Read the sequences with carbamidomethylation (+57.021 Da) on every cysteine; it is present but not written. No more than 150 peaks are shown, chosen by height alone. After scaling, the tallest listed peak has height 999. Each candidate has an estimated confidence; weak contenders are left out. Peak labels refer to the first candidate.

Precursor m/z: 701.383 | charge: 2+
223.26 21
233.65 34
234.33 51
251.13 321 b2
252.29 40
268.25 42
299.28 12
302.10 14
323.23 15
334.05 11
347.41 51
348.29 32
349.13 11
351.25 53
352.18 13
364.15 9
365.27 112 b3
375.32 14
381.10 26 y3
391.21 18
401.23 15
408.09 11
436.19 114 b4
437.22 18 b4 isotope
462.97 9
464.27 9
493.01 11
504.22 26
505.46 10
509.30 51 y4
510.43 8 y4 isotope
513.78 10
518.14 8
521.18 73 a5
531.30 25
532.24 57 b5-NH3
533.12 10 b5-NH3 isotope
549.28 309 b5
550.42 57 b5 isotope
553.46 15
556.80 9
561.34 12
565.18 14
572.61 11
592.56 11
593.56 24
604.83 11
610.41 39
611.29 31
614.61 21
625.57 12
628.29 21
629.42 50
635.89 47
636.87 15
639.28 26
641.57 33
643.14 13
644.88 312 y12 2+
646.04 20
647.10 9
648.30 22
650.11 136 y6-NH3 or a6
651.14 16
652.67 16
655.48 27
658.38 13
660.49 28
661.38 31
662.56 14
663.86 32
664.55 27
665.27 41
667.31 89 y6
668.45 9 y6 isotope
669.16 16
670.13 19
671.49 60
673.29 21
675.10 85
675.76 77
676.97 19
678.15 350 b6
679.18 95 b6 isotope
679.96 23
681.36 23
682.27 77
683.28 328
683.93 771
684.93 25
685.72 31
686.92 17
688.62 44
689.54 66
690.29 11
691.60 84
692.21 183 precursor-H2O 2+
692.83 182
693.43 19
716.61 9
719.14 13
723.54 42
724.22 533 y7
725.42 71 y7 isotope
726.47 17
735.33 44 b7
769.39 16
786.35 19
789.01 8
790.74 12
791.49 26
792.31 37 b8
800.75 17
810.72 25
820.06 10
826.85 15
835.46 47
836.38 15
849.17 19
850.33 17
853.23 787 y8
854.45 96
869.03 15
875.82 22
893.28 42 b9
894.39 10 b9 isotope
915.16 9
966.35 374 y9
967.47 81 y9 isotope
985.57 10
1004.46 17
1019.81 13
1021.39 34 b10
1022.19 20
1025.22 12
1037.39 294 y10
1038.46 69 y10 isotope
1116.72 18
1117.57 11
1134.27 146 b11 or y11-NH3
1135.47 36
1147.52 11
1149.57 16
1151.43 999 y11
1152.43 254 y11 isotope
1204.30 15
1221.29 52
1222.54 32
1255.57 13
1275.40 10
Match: LHNAIEGGTQLSR(+6) [99%]
Elemental formula: C52[13C]6H98N20O20 | Calculated monoisotopic mass: 1400.7468 Da | Intensity explained: 60% | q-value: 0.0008 | From protein: H/ACA ribonucleoprotein complex subunit DKC1 (Dkc1, Q9ESX5) | Measured neutral mass: 1400.751 Da | Residues whose order the peaks leave open: L11-R13

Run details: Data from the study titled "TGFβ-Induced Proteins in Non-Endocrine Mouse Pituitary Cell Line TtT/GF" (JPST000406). The origin of the sample is Mus musculus. Conditions of this sample: strain: TtT/GF; material: cultured cells; silac mix: vehicle (light) and SB431542 TGFβ receptor I inhibitor (heavy); fraction: fraction 15. Proteolytic enzyme: trypsin. Instrument = LTQ Orbitrap. Expect fragment mass errors of up to 0.5 m/z.